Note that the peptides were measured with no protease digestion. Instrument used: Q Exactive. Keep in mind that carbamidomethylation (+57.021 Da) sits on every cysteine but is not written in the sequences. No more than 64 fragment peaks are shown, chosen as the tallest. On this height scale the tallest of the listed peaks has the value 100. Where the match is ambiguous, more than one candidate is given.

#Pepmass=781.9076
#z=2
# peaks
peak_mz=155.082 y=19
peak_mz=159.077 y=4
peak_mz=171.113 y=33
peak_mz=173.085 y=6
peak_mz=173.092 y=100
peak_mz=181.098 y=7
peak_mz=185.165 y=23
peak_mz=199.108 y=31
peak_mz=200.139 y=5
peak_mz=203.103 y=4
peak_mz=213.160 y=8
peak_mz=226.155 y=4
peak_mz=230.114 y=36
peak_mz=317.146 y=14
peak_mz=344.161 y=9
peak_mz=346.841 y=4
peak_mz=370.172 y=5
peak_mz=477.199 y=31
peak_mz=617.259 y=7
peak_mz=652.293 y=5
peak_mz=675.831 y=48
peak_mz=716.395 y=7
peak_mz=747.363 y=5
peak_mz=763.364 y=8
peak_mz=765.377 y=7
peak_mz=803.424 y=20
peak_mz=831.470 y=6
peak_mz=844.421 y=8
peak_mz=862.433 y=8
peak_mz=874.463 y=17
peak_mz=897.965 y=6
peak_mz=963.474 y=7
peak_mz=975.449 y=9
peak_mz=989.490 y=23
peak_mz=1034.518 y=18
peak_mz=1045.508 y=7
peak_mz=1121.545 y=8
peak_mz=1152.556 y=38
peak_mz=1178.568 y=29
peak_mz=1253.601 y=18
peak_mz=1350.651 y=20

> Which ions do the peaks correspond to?
173.092 = y2 | 675.831 = y14²⁺ | 1152.556 = y12 | 230.114 = y3 | 171.113 = internal-PT-CO | 199.108 = internal-PT | 477.199 = internal-PTYD | 185.165 = a2 | 989.490 = y11 | 803.424 = y9 | 1350.651 = y14 | 155.082 = y2-H2O | 1253.601 = y13 | 874.463 = y10 | 317.146 = y4 | 213.160 = b2 | 716.395 = y8 | 181.098 = internal-PT-H2O | 370.172 = y5-H2O | 159.077 = internal-AS

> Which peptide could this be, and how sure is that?
VLPTYDASKVTASGPG, firm

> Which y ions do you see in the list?
y2, y3, y4, y8, y9, y10, y11, y12, y13 and y14.

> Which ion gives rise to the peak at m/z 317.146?
The ion y4 accounts for m/z 317.146: the last 4 residues (SGPG), charge 1+.

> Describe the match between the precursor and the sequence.
The m/z calculates to 781.9067, so the error is +1.2 ppm.